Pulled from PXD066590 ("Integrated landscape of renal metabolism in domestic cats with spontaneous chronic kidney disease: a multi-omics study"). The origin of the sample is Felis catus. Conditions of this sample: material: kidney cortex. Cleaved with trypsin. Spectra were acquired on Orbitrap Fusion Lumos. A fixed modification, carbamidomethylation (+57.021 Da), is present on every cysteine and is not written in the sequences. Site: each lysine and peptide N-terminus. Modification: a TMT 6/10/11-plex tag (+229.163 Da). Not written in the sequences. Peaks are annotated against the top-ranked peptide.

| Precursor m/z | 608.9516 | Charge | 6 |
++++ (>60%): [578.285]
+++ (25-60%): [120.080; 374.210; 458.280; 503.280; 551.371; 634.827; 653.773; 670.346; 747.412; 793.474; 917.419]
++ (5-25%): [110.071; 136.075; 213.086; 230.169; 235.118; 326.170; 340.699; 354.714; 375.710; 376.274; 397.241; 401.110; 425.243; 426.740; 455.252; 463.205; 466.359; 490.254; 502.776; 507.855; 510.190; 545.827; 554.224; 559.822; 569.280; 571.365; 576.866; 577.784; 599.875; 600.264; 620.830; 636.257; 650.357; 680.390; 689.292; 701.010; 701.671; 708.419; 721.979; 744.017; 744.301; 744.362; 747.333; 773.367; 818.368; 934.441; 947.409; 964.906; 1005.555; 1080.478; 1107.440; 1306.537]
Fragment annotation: [(463.205, "y3 +QCR"), (600.264, "y4 +H"), (747.333, "y5 +F"), (818.368, "y6 +A"), (947.409, "y7 +E"), (1107.440, "y8 +C"), (554.224, "y8++"), (1306.537, "y10 +AQ"), (653.773, "y10++"), (964.906, "y15++"), (689.292, "y16+++ +H"), (458.280, "b2 +LD"), (571.365, "b3 +I"), (708.419, "b4 +H"), (354.714, "b4++"), (426.740, "b6++ +SG"), (455.252, "b7++ +G"), (578.285, "b9++ +MD"), (634.827, "b10++ +L"), (670.346, "b11++ +A"), (701.010, "b17+++"), (744.017, "b18+++ +E"), (569.280, "b9-H2O++"), (235.118, "PH internal"), (510.190, "HENE internal"), (744.301, "PHHENE internal"), (110.071, "imm H"), (120.080, "imm F"), (230.169, "whole tag")]
Matches: {"LDIHSGGMDLAFPHHENEIAQCEAFHQCR": 0.99}
PTMs: only the fixed ones; Calculated mass: 3647.6659 Da; Precursor error: +0.0 ppm; Matched intensity: 49%; Bonds covered: 19 of 28; Protein match: cysteine--tRNA ligase (CARS2, A0ABI7WHH2); Position in protein: 457-485; Protein's organism: Felis catus; Observed mass: 3647.666 Da